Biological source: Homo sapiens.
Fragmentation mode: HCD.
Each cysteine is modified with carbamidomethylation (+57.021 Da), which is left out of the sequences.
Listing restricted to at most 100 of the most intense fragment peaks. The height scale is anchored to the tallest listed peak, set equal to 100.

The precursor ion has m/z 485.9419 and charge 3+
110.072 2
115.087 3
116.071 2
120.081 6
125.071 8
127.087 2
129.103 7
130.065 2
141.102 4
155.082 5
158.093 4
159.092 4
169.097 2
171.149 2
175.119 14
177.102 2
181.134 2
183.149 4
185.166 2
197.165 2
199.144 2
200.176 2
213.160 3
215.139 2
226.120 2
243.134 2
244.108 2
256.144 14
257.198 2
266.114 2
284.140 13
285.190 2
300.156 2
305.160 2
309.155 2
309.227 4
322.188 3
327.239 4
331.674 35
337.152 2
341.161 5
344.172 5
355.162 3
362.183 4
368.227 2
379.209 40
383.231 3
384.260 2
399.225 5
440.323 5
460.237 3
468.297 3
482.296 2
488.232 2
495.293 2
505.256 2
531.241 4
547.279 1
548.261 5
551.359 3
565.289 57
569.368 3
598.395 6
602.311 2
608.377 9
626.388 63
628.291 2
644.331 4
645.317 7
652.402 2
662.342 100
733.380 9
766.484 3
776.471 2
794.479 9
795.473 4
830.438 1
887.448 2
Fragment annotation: 175.12 y1; 322.19 y2; 379.21 y3; 565.29 y4; 662.34 y5; 331.67 y5++; 733.38 y6; 830.44 y7; 887.45 y8; 327.24 b3; 440.32 b4; 569.37 b5; 285.19 b5++; 626.39 b6; 794.48 b8; 158.09 y1-NH3; 305.16 y2-NH3; 362.18 y3-NH3; 547.28 y4-H2O; 548.26 y4-NH3; 645.32 y5-NH3; 309.23 b3-H2O; 551.36 b5-H2O; 608.38 b6-H2O; 776.47 b8-H2O; 200.18 a2; 598.40 a6; 766.48 a8; 127.09 GP-CO internal; 141.10 PA-CO internal; 155.08 GP internal; 169.10 PA internal; 171.15 VV-CO internal; 185.17 VL-CO internal; 199.14 VV internal; 213.16 VL internal; 215.14 LE-CO internal; 226.12 GPA internal; 243.13 LE internal; 244.11 WG internal; 256.14 PW-CO internal; 284.14 PW internal; 300.16 LEG internal; 341.16 PWG internal; 355.16 EGPA internal; 399.23 VLEG internal; 488.23 PWGF internal; 120.08 immonium F; 159.09 immonium W
Sequence: KVVLEGPAPWGFR
Probability correct: 99%
Other possibilities: none found
Calculated monoisotopic mass: 1454.8034 Da | Precursor mass error: +0.3 ppm | Matched intensity: 85% | From protein: PDZ and LIM domain protein 7 (PDLIM7, Q9NR12) | Position in protein: 5-17